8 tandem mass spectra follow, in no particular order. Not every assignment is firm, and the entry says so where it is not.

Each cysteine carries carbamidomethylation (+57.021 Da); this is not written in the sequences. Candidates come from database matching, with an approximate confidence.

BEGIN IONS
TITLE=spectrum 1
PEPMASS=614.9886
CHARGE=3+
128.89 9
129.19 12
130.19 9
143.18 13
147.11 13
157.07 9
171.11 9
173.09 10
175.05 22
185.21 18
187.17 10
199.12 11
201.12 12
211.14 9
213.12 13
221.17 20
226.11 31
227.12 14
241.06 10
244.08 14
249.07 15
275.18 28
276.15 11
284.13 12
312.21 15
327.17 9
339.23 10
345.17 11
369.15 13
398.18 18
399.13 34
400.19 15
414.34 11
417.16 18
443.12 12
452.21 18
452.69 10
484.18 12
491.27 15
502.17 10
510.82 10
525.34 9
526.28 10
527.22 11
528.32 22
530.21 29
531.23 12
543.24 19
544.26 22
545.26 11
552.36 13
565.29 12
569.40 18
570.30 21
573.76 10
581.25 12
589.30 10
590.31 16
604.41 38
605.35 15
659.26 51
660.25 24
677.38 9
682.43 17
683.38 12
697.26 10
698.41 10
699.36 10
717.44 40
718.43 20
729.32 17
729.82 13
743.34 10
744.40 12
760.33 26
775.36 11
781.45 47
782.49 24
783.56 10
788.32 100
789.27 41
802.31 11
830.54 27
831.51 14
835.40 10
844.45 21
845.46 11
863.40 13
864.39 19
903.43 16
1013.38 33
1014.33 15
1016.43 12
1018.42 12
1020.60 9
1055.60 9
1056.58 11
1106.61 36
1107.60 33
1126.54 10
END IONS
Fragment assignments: y1 +K = 147.11, y6 = 788.32, y13^2 = 744.40, b2^2 +QR = 143.18, b10 = 1055.60, b4 or b8^2 = 443.12, y4 or b10^2 = 528.32, y6 isotope = 789.27
Top hit: QRASQLSLGNIFYSMK, 50%

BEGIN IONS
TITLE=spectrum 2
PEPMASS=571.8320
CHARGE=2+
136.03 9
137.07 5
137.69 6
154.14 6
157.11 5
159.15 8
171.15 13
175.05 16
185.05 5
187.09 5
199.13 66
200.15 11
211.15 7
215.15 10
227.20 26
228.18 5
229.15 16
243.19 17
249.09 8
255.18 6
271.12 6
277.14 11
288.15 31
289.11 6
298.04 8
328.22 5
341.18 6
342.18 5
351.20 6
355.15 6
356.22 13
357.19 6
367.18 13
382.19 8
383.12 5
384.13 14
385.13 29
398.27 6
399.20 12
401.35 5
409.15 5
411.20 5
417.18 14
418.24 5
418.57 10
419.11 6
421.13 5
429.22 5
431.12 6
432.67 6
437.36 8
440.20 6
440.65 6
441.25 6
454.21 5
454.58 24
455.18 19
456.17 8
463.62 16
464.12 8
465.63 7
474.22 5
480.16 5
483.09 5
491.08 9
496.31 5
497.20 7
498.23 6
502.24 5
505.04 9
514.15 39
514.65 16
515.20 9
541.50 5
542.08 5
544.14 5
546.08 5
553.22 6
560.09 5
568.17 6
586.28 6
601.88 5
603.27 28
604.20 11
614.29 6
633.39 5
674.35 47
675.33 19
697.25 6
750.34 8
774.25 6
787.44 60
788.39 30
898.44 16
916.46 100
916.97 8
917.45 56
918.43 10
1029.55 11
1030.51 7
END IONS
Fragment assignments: y1 +R = 175.05, y2 +L = 288.15, y3 +E = 417.18, y4 +W = 603.27, y5 +A = 674.35, y6 +L = 787.44, y7 +E = 916.46, y8 +L = 1029.55, b2 +LL = 227.20, b3 +E = 356.22, y1-H2O = 157.11, y2-NH3 = 271.12, y3-H2O = 399.20, y4-NH3 = 586.28, y7-H2O = 898.44, a2 = 199.13, a3 = 328.22, imm. W = 159.15, y3 isotope = 418.24, y4 isotope = 604.20, y5 isotope = 675.33, y6 isotope = 788.39, y8 isotope = 1030.51
Top hit: LLELAWELR, 99%
Molecular formula: C54H87N13O14; Precursor mass error: -0.1 ppm; Backbone bonds with an ion: 8 of 8; From protein: ATPase involved in DNA repair (Tery_0159, Q11A21); Residues: 367-375

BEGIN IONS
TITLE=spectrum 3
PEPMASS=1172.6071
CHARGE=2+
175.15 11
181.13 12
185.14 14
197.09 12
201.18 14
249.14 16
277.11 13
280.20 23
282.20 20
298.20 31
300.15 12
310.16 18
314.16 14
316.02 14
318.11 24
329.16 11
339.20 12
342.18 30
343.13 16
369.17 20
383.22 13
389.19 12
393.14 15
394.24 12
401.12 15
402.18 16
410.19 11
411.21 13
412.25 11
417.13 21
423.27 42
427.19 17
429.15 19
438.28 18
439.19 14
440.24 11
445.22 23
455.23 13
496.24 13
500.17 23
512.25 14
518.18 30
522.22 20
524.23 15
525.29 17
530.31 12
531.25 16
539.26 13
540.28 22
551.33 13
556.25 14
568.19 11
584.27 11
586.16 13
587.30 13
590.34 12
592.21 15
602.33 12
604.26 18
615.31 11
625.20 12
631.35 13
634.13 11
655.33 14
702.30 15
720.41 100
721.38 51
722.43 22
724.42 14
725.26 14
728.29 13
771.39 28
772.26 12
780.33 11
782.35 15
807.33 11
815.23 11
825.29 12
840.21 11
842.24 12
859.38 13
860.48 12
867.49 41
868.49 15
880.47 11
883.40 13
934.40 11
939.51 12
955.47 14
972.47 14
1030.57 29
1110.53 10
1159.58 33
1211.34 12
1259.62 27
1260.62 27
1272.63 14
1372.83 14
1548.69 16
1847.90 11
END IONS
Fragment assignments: y2 +YK = 310.16, y3 +I = 423.27, y4 +V = 522.22, y6 +PT = 720.41, y7 +F = 867.49, y8 +Y = 1030.57, y10 +TQ = 1259.62, y11 +I = 1372.83, b3 +TTD = 318.11, b4 +A = 389.19, b5 +E = 518.18, b6 +I = 631.35, b8 +NN = 859.38, b9 +L = 972.47, b2-H2O = 185.14, b3-H2O = 300.15, b5-H2O = 500.17, b7-NH3 = 728.29, b8-NH3 = 842.24, b9-NH3 = 955.47, a2 = 175.15, y6 isotope = 721.38, y7 isotope = 868.49
Top hit: TTDAEINNLITQYFPTVIYK, 99%
Molecular formula: C108H166N24O34; Precursor mass error: -0.1 ppm; Backbone bonds with an ion: 13 of 19; From protein: Spermatogenesis-associated protein 20-like TRX domain-containing protein (Tery_0863, Q117Q5); Residues: 633-652

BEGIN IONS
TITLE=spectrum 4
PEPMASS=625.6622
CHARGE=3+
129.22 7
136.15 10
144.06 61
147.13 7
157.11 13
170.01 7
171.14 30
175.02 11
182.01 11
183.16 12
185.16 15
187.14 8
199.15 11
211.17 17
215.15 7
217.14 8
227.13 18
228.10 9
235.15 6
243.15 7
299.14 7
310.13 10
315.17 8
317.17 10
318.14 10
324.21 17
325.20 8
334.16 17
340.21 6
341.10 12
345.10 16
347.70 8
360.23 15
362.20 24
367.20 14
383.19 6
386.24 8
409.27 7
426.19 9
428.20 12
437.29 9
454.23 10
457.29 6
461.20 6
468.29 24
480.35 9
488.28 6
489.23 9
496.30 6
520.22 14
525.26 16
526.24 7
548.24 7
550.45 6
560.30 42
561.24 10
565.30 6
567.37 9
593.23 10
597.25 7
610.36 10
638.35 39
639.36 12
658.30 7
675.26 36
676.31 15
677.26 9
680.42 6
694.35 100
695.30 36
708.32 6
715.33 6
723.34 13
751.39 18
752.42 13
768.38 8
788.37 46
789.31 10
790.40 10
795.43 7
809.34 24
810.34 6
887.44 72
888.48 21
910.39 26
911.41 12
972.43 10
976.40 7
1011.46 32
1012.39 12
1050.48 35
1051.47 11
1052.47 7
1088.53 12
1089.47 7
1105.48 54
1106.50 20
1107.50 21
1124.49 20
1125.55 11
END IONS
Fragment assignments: y1 +K = 147.13, y2 +Y = 310.13, y3 +G = 367.20, y4 +T = 468.29, y5 +E = 597.25, y6 +P = 694.35, y6^2 = 347.70, y7 +D = 809.34, y8 +T = 910.39, y9 +T = 1011.46, y10 +L = 1124.49, b2 +LA = 185.16, b4 +GG = 299.14, b5 +E = 428.20, b6 +P = 525.26, b7 +I = 638.35, b8 +I = 751.39, y10-NH3 = 1107.50, y13-H2O^2 = 715.33, a2 = 157.11, a7 or y11-H2O^2 = 610.36, imm. Y = 136.15, b6 isotope = 526.24, b7 isotope = 639.36, y6 isotope = 695.30, y7 isotope = 810.34, y8 isotope = 911.41, y9 isotope = 1012.39, y10 isotope = 1125.55
Top hit: LAGGEPIILTTDPETGYK, 99%
Molecular formula: C84H135N19O29; Precursor mass error: -1.4 ppm; Backbone bonds with an ion: 15 of 17; From protein: Aminotransferase (Tery_0293, Q119Q1); Residues: 133-150

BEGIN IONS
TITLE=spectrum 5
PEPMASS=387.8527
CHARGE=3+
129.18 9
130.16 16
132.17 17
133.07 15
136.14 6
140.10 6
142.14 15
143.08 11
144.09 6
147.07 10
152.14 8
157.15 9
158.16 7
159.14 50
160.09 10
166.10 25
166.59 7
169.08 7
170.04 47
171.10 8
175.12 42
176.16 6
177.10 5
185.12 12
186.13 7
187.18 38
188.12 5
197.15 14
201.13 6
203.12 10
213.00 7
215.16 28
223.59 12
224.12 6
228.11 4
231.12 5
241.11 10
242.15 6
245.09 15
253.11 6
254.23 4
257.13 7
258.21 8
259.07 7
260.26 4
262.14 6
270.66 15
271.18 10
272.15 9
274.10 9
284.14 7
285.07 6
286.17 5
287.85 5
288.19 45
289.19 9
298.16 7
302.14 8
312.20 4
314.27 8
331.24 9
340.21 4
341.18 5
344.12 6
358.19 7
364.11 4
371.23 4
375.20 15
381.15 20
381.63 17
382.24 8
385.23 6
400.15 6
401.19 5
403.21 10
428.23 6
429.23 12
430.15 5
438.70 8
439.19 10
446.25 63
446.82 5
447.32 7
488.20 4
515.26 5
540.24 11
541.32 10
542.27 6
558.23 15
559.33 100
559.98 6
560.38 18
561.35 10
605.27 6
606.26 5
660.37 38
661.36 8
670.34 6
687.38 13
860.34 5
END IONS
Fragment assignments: y1 +R = 175.12, y2 +R = 331.24, y2^2 = 166.10, y3 +D = 446.25, y3^2 = 223.59, y4^2 +E = 288.19, y5^2 +W = 381.15, y6^2 +D = 439.19, y1-H2O = 157.15, y3-NH3 = 429.23, a2 = 258.21, imm. W = 159.14, y3-NH3 isotope = 430.15
Top hit: WVDWEDRR, 99%
Molecular formula: C52H72N16O15; Precursor mass error: -0.0 ppm; Backbone bonds with an ion: 6 of 7; From protein: Beta-ketoacyl-[acyl-carrier-protein] synthase III (fabH, Q114K0); Residues: 147-154

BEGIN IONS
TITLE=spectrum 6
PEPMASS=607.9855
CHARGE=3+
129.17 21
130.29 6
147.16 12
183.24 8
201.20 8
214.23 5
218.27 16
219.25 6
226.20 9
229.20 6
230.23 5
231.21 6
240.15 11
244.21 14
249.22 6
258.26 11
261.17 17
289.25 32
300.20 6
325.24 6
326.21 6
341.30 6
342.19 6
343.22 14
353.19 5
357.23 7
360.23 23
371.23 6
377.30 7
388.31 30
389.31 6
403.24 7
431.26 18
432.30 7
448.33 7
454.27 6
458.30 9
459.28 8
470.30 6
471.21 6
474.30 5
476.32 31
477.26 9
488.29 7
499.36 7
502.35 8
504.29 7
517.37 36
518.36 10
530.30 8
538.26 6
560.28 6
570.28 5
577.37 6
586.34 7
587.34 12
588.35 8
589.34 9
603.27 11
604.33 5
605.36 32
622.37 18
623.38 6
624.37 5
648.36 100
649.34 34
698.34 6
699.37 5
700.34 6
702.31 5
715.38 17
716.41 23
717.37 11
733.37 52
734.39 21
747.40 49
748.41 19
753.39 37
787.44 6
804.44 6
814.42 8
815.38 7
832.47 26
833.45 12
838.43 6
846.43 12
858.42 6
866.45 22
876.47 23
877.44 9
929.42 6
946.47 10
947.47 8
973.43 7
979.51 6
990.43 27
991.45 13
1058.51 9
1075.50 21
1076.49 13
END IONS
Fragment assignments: y1 +K = 147.16, y2 +A = 218.27, y3 +A = 289.25, y4 +V = 388.31, y5 +E = 517.37, y6 +M = 648.36, y7 +V = 747.40, y8 +E = 876.47, y9 +N = 990.43, b3 +KTF = 377.30, b4 +V = 476.32, b5 +E = 605.36, b6 +Q = 733.37, b7 +V = 832.47, b8 +N = 946.47, b9 +E = 1075.50, b9^2 = 538.26, y1-H2O = 129.17, y4-NH3 = 371.23, y5-H2O = 499.36, y8-H2O = 858.42, b3-NH3 = 360.23, b4-H2O = 458.30, b5-H2O = 587.34, b6-H2O = 715.38, b6-NH3 = 716.41, b7-H2O = 814.42, b9-NH3 = 1058.51, a4 = 448.33, a5 = 577.37, y4 isotope = 389.31, b4 isotope = 477.26, y5 isotope = 518.36, y6 isotope = 649.34, b6-NH3 isotope = 717.37, b6 isotope = 734.39, y7 isotope = 748.41, b7 isotope = 833.45, y8 isotope = 877.44, b8 isotope = 947.47, y9 isotope = 991.45, b9 isotope = 1076.49
Top hit: KTFVEQVNEVMEVAAK, 99%
Molecular formula: C80H132N20O26S; Precursor mass error: +0.2 ppm; Backbone bonds with an ion: 13 of 15; From protein: Glyceraldehyde-3-phosphate dehydrogenase (Tery_4030, Q10XH6); Residues: 254-269

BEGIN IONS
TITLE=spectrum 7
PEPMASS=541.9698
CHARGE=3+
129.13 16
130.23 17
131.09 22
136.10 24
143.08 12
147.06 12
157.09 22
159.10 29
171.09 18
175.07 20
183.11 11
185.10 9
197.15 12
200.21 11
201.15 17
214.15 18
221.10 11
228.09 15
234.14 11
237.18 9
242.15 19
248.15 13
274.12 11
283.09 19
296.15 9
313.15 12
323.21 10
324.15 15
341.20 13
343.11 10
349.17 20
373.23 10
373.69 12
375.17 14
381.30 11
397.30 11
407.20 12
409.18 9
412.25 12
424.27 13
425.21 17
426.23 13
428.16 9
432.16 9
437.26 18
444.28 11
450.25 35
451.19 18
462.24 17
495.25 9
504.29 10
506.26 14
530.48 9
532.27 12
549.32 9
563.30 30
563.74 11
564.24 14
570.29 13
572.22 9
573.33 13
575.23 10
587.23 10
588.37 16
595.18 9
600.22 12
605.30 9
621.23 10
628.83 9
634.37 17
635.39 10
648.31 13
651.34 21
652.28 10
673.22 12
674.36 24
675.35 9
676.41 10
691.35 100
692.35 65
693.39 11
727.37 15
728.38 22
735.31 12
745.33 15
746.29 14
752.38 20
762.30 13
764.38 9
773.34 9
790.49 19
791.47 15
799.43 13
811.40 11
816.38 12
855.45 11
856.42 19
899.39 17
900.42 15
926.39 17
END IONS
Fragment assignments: y1 +K = 147.06, y2 +T = 248.15, y3 +T = 349.17, y4 +T = 450.25, y5 +I = 563.30, y6 +A = 634.37, y7 +G = 691.35, y8 +V = 790.49, b2 +QI = 242.15, b3 +V = 341.20, b5 +TY = 605.30, b6 +A = 676.41, y1-H2O = 129.13, y7-NH3 = 674.36, b3-H2O = 323.21, b3-NH3 = 324.15, b4-H2O = 424.27, b4-NH3 = 425.21, b7-H2O = 745.33, a2 = 214.15, imm. Y = 136.10, y7-NH3 isotope = 675.35
Top hit: QIVTYASAVGAITTTK, 99%
Molecular formula: C72H122N18O24; Precursor mass error: -0.2 ppm; Backbone bonds with an ion: 12 of 15; From protein: PfkB (Tery_2734, Q111A6); Residues: 288-303

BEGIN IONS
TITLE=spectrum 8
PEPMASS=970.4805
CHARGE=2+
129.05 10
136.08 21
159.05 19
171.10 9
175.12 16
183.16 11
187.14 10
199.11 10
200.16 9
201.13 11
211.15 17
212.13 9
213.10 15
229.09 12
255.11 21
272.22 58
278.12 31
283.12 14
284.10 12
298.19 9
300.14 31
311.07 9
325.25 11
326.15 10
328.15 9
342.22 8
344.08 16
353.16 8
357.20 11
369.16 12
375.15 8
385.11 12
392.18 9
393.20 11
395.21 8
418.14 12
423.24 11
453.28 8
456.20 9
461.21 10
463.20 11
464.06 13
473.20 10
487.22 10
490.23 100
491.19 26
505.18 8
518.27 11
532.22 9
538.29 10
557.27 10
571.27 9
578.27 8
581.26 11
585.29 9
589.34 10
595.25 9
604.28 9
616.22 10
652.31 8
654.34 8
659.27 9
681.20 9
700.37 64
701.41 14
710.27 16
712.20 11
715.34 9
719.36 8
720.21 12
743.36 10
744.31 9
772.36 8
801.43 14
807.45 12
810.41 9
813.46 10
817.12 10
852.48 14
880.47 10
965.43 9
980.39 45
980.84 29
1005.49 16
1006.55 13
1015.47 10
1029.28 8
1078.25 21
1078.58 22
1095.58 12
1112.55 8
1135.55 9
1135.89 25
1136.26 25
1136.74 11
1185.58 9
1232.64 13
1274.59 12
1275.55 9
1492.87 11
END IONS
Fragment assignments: y2 +MK = 278.12, y3 +D = 393.20, y4 +P = 490.23, y6 +PI = 700.37, y7 +I = 813.46, y9 +DS = 1015.47, b2 +WL = 300.14, b3 +Y = 463.20, y1-H2O = 129.05, y3-H2O = 375.15, y4-NH3 = 473.20, y5-H2O = 585.29, a2 = 272.22, imm. Y = 136.08, y4 isotope = 491.19, y6 isotope = 701.41
Top hit: WLYFSEVDSIPIPDMK, 99%
Molecular formula: C92H134N18O26S; Precursor mass error: +1.4 ppm; Backbone bonds with an ion: 8 of 15; From protein: GUN4-like (Tery_3036, Q10ZY7); Residues: 139-154

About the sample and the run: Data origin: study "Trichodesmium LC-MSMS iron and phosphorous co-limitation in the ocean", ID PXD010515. Sample species: Trichodesmium erythraeum IMS101. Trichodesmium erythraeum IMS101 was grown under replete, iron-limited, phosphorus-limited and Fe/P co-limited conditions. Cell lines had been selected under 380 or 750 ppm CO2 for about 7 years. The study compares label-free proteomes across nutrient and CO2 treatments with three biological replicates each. The sample: strain: IMS101. The proteins had been digested by trypsin. The experiment used Orbitrap Fusion as its mass spectrometer. Fragments were measured at unit resolution, so match them within 0.5 m/z.